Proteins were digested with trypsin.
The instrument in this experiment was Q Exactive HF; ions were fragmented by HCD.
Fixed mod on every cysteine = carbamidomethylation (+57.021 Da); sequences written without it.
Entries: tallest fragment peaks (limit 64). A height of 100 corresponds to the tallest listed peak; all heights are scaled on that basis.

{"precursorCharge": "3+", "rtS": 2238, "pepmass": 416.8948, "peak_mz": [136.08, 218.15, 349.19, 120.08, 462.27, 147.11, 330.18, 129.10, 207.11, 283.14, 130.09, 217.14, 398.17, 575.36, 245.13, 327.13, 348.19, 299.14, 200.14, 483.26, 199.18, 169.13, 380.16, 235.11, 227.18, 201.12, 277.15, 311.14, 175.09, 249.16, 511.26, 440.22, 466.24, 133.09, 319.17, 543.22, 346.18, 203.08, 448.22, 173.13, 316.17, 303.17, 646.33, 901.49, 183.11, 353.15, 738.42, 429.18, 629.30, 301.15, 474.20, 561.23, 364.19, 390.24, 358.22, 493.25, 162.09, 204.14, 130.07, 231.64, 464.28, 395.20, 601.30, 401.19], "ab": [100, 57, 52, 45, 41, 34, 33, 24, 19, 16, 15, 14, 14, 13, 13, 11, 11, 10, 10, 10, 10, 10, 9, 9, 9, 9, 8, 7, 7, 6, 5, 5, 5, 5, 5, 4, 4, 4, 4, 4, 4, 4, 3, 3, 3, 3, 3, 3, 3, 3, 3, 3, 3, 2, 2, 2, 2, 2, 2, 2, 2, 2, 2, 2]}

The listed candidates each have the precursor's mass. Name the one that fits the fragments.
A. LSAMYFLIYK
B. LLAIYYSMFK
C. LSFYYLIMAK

C: LSFYYLIMAK.

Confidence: near certain
Peak annotations: [(120.08, "Imm-F"), (129.10, "y1-H2O"), (130.09, "y1-NH3"), (136.08, "Imm-Y"), (147.11, "y1"), (173.13, "a2"), (175.09, "internal MA-CO"), (183.11, "b2-H2O"), (199.18, "internal LI-CO"), (200.14, "y2-H2O"), (201.12, "b2"), (203.08, "internal MA"), (207.11, "internal SF-CO"), (217.14, "internal IM-CO"), (218.15, "y2"), (227.18, "internal LI"), (231.64, "y4 2+"), (235.11, "internal SF"), (245.13, "internal IM"), (249.16, "internal YL-CO"), (277.15, "internal YL"), (283.14, "internal FY-CO"), (299.14, "internal YY-CO"), (311.14, "internal FY"), (316.17, "internal IMA"), (327.13, "internal YY"), (330.18, "b3-H2O"), (348.19, "b3"), (349.19, "y3"), (358.22, "internal LIM"), (380.16, "internal SFY-H2O"), (390.24, "internal YLI"), (398.17, "internal SFY"), (440.22, "internal YYL"), (462.27, "y4"), (474.20, "internal FYY"), (483.26, "a4"), (493.25, "b4-H2O"), (511.26, "b4"), (561.23, "internal SFYY"), (575.36, "y5"), (738.42, "y6"), (901.49, "y7")]